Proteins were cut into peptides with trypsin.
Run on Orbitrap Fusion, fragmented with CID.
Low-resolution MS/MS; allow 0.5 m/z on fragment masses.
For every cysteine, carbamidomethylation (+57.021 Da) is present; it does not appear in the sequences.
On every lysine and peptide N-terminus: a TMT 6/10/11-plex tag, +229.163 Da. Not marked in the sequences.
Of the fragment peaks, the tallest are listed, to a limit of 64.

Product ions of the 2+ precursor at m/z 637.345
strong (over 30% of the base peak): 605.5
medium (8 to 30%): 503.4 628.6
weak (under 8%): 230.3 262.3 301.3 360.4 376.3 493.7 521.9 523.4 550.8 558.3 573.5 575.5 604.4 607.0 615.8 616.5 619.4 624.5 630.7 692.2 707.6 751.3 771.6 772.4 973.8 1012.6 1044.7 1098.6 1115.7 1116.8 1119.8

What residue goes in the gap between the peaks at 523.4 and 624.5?
gap=101.1; residue=threonine (T); residue mass=101.0

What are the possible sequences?
  ASDM[+15.9949]TFK (confidence 0.98)

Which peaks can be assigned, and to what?
628.6 -> precursor-H2O++, 503.4 -> b3, 771.6 -> y4, 973.8 -> y6, 376.3 -> y1, 523.4 -> y2, 624.5 -> y3